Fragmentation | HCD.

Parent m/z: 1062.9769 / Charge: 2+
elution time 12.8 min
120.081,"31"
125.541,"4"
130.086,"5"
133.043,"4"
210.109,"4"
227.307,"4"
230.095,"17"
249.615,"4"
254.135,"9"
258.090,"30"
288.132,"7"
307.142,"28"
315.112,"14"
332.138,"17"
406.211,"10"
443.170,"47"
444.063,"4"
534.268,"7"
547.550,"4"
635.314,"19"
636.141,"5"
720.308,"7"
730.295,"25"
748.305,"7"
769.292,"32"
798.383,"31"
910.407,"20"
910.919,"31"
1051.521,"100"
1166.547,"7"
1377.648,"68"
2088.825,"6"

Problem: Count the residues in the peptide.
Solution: 19 amino acid residues.

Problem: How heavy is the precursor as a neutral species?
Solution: 2123.939 Da, obtained as 2 × (m/z − 1.00728).

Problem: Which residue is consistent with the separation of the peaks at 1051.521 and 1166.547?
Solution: Spacing 115.026 -> aspartate (D), residue mass 115.027.

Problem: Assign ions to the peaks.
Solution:
m/z 120.081: imm. F
m/z 130.086: y1-NH3+
m/z 133.043: imm. C(cam)
m/z 230.095: PC[Carbamidomethyl]-CO internal
m/z 258.090: PC[Carbamidomethyl] internal
m/z 288.132: b3-H2O+
m/z 307.142: y2+
m/z 315.112: PC[Carbamidomethyl]G internal
m/z 406.211: y3+
m/z 443.170: PC[Carbamidomethyl]GQ internal
m/z 534.268: y4+
m/z 635.314: y5+
m/z 720.308: a7+
m/z 730.295: b7-H2O+
m/z 748.305: b7+
m/z 798.383: y6+
m/z 910.407: y16++
m/z 1051.521: y9+
m/z 1166.547: y10+
m/z 1377.648: y12+

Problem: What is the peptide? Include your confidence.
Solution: GTFPC[Carbamidomethyl]GQPNDPGVYTQVC[Carbamidomethyl]K
Est. probability: 99%

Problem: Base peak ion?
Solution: Peak m/z 1051.521 -> y9+: the last 9 residues (PGVYTQVCK), charge 1+.